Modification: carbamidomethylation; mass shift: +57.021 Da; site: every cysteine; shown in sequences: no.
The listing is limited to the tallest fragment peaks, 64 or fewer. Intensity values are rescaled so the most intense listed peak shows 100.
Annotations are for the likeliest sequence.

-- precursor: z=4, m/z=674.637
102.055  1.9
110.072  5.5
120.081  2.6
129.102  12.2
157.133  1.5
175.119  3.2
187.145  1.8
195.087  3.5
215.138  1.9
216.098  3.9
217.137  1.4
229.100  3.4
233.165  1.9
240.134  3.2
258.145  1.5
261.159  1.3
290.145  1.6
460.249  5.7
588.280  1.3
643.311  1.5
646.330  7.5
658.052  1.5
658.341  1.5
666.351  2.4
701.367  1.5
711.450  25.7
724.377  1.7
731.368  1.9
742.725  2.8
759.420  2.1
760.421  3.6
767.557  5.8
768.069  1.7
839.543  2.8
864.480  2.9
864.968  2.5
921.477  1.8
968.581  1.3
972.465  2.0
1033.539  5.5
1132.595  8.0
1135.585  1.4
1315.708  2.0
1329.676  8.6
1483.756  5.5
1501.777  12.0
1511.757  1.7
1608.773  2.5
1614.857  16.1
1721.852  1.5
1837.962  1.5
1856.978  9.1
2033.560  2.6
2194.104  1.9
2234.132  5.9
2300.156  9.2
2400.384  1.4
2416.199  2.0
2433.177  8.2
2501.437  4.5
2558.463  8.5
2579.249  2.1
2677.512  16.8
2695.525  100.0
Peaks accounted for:
y1 +R	175.119
y7	711.450
y8 +K	839.543
y9 +E	968.581
y22	2400.384
y23 +T	2501.437
y24 +G	2558.463
b2 +HG	195.087
b14	1501.777
b15 +L	1614.857
b16++ +I	864.480
b17 +E	1856.978
b14-H2O	1483.756
p	2695.525
int(GTV-H2O)	240.134
int(GTV)	258.145
imm E	102.055
imm H	110.072
Proposed peptide: HGTVASRPPVQIEELIEKPGGIIVR, probability 90%
Molecular formula: C120H203N35O35; Calculated mass: 2694.5181 Da; Matched intensity: 56%; Backbone bonds with an ion: 9 of 24; Neutral mass: 2694.519 Da; Stretches of unproven order: V4-E14, P19-V24

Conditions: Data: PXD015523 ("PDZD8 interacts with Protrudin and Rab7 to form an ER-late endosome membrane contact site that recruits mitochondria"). The sample analysed here came from Homo sapiens. The study identifies interaction partners of the ER protein PDZD8 and of Protrudin (ZFYVE27) to characterise an ER–late endosome membrane contact site. Endogenous proteins were immunoprecipitated from crosslinked HCT116 cells with anti-PDZD8 or anti-Protrudin antibodies, or without antibody as control, in three biological replicates each, and analysed by label-free mass spectrometry. The sample: strain: HCT116; material: cells; treatment: DSP crosslinking; extract: immunoprecipitation, on-bead tryptic digest. Proteins were proteolysed with trypsin. The experiment used Q Exactive Plus as its mass spectrometer. Peaks come from MaxQuant's processed lists, in which most multiply charged fragments are given as 1+.